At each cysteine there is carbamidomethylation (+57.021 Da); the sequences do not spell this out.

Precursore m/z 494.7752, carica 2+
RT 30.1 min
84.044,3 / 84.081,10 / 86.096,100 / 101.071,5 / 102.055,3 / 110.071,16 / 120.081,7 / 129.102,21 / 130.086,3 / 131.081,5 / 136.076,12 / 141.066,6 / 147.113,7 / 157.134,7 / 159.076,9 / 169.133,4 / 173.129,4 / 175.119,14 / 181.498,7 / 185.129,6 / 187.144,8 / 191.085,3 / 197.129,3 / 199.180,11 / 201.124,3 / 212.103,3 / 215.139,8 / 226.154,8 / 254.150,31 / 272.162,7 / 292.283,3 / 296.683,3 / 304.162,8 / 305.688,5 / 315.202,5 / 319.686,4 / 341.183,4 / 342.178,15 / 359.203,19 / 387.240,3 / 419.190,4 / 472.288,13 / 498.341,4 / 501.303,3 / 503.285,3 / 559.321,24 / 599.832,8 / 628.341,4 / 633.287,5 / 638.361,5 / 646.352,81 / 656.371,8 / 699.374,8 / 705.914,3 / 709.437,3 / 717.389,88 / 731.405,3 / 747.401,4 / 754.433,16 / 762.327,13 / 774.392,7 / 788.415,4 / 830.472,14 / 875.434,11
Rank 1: GTIASSLPSR 0.99
Modified residues: none; Chemical formula: C41H73N13O15; Precursor mass error: +0.9 ppm; Intensity explained: 65%; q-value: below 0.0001; Protein's organism: Toxoplasma gondii; Neutral mass: 987.536 Da; Residues the ladder does not order: G1-T2, P8-S9
Marked peaks:
immonium L/I: 86.096
a2: 131.081
b2-H2O: 141.066
IA-CO internal: 157.134
b2: 159.076
SL-CO internal: 173.129
y1: 175.119
IA internal: 185.129
TI-CO internal: 187.144
TI-H2O internal: 197.129
SL internal: 201.124
TI internal: 215.139
b3-H2O: 254.150
b3: 272.162
y3-NH3: 342.178
y3: 359.203
y4: 472.288
y5: 559.321
y6-H2O: 628.341
y6: 646.352
y7-H2O: 699.374
y7: 717.389
y8: 830.472

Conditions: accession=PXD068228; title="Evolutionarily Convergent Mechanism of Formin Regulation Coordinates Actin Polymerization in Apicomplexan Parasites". Taxonomy: Toxoplasma gondii ME49. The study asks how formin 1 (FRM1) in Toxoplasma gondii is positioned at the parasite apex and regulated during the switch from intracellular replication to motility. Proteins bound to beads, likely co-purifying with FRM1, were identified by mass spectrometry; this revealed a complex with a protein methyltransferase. Recorded for this sample: strain: ME49; extract: in-gel tryptic digest. The sample was digested using trypsin. Spectrometer: Orbitrap Eclipse.